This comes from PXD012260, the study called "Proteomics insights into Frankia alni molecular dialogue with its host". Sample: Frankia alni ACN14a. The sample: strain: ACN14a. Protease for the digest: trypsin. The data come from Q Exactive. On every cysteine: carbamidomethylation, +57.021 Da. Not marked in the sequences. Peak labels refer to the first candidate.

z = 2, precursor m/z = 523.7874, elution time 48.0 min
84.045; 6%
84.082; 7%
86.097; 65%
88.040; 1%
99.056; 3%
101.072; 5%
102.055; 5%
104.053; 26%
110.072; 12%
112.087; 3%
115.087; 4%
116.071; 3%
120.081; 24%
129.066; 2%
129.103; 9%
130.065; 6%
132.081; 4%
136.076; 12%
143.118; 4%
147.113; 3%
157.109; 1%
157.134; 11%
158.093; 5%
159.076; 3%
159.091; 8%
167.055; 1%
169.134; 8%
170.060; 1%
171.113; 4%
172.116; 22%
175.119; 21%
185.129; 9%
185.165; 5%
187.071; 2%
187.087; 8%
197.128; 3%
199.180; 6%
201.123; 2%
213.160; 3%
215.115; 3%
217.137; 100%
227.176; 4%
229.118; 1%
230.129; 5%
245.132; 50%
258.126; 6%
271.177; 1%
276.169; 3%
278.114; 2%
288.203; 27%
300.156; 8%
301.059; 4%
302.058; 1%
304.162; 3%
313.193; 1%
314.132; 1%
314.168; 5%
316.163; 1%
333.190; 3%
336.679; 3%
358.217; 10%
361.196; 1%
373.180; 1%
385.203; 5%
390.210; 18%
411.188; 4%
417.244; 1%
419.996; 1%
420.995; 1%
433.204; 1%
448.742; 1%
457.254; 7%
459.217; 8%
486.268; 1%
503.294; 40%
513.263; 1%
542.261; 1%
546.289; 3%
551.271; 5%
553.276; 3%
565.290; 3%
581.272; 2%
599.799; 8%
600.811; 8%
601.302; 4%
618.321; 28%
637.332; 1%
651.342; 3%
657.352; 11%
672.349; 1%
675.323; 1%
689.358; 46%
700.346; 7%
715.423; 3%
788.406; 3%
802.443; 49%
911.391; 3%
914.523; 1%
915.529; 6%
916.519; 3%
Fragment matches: y1 +R (175.119); y3 +TG (333.190); y4 +G (390.210); y5 +L (503.294); y6 +D (618.321); y7 +A (689.358); y8 +L (802.443); y9 +L (915.529); b2 +ML (245.132); b3 +L (358.217); y1-H2O (157.109); y1-NH3 (158.093); y2-NH3 (215.115); y3-NH3 (316.163); y4-NH3 (373.180); y5-NH3 (486.268); a2 (217.137); int. LG-CO (143.118); int. LA-CO (157.134); int. GT (159.076); int. LG (171.113); int. LA (185.129); int. AD (187.071); int. LL-CO (199.180); int. DL-CO (201.123); int. LL (227.176); int. DL (229.118); int. LAD (300.156); immonium L/I (86.097); immonium D (88.040); immonium M (104.053); immonium R-NH3 (112.087)
Possible sequences:
- MLLADLGTGR (prob. 99%)
Chemical formula: C44H79N13O14S; Bond coverage: 8 of 9; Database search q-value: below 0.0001; Taxon: Frankia alni; Residues whose order the peaks leave open: T8-G9